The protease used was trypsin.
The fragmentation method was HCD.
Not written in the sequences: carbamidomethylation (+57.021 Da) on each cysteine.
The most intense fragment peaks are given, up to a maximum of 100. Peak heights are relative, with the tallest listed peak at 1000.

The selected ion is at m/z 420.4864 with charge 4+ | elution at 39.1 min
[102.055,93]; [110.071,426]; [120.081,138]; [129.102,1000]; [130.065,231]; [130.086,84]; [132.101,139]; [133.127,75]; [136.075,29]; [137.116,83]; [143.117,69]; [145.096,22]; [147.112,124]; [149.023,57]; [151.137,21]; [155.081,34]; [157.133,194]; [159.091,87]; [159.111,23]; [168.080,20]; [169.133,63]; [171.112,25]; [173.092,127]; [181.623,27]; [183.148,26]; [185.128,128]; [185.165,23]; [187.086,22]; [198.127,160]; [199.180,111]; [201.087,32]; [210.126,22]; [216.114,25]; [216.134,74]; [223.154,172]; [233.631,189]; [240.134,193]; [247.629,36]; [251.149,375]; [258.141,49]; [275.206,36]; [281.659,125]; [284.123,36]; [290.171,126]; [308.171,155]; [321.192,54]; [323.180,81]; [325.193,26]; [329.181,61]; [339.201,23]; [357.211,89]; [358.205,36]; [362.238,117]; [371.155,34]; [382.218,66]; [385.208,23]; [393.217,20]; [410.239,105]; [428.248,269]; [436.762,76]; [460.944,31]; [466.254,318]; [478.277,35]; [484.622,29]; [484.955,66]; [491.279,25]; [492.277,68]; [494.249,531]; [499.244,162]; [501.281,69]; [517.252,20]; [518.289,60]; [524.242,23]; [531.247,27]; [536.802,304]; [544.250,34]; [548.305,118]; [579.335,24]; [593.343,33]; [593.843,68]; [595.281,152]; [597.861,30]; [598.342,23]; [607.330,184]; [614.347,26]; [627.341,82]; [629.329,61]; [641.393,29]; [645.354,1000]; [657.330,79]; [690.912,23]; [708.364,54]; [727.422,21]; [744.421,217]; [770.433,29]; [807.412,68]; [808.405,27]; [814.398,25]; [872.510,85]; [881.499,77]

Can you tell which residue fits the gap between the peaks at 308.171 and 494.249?
The match is tryptophan (W): gap 186.078, residue mass 186.079.

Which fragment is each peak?
y1 +K 147.11
y2 +K 275.21
y3 +S 362.24
y3 2+ 181.62
y4 +E 491.28
y5 +G 548.31
y6 +P 645.35
y6 2+ 323.18
y7 +V 744.42
y8 +K 872.51
y8 2+ 436.76
y9 2+ +E 501.28
y10 2+ +A 536.80
y10 3+ 358.21
y11 2+ +L 593.34
b2 +HL 251.15
b3 +G 308.17
b4 +W 494.25
b4 2+ 247.63
b5 +L 607.33
b7 +AE 807.41
y1-H2O 129.10
y1-NH3 130.09
y6-H2O 627.34
y8-NH3 2+ 428.25
y9-H2O 2+ 492.28
a2 223.15
a4 466.25
a5 579.34
int(LG-CO) 143.12
int(PG) 155.08
int(LA-CO) 157.13
int(LG) 171.11
int(AE-CO) 173.09
int(LA) 185.13
int(AE) 201.09
int(SK) 216.13
int(EK-H2O) 240.13
int(EK) 258.14
int(PGE) 284.12
int(AEK) 329.18
int(EKV-H2O) 339.20
int(EKV) 357.21
int(PGES) 371.16
imm(E) 102.06
imm(H) 110.07
imm(W) 159.09

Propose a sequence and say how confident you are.
HLGWLAEKVPGESKK [99%]

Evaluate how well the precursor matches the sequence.
By calculation the m/z is 420.4873, which means an error of -2.2 ppm.

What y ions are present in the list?
y1, y2, y3, y4, y5, y6, y7, y8, y9, y10 and y11.

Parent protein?
Beta-1-syntrophin (SNTB1, Q13884), residues 325 to 339.